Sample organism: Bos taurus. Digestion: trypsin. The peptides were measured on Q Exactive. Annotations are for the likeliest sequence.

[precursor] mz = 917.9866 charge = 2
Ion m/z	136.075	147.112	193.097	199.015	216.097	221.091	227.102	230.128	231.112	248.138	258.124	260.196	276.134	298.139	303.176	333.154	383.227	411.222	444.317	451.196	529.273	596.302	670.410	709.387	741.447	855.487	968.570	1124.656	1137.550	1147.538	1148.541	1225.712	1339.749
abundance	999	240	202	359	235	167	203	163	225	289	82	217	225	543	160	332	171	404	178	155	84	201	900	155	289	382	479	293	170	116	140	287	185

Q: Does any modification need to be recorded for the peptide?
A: None.

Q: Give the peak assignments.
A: imm Y = 136.075; y1 = 147.112; GY-CO internal = 193.097; NT internal = 216.097; GY internal = 221.091; PE internal = 227.102; a2 = 248.138; b2-H2O = 258.124; y2 = 260.196; b2 = 276.134; APE internal = 298.139; b3 = 333.154; PEAI internal = 411.222; y4 = 444.317; y6 = 670.410; y7 = 741.447; y8 = 855.487; y9 = 968.570; y11 = 1124.656; b11-H2O = 1147.538; b11-NH3 = 1148.541; y12 = 1225.712; y13 = 1339.749

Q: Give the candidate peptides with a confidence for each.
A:
#1 QFGYNTGVINAPEAIIK - secure, 99%

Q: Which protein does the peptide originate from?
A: Solute carrier family 2, facilitated glucose transporter member 3 (SLC2A3, P58352), residues 23 to 39.

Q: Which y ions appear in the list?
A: y1, y2, y4, y6, y7, y8, y9, y11, y12 and y13.

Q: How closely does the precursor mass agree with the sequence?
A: Taking 917.9885 as the calculated m/z, the error equals -2.1 ppm.

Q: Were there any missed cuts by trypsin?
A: None were missed.